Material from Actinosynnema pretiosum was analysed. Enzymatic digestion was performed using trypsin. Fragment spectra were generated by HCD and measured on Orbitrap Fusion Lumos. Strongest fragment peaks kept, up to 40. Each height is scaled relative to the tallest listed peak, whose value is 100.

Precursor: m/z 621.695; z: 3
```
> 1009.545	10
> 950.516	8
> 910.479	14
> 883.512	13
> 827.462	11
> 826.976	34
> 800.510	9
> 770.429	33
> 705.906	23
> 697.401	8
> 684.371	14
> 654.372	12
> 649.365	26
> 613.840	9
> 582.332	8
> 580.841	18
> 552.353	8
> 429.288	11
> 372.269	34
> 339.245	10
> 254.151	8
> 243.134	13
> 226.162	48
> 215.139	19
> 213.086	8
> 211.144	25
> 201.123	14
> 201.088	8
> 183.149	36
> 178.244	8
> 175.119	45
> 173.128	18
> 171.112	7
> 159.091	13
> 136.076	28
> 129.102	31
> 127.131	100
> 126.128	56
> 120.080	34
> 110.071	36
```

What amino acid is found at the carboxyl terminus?
The residue is arginine (R).

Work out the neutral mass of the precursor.
It comes to 1862.063 Da, via (m/z − 1.00728) × 3.

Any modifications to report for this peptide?
No, none.

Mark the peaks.
y1+ = 175.119 | a2+ = 183.149 | b2+ = 211.144 | y11++ = 613.840 | y12++ = 649.365 | y6+ = 684.371 | y13-NH3++ = 697.401 | y13++ = 705.906 | y14++ = 770.429 | y15++ = 826.976 | y16++ = 883.512 | y8-NH3+ = 910.479 | y9-NH3+ = 1009.545

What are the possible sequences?
PLLEIASLVSRPVTPDR (very strong, 99%)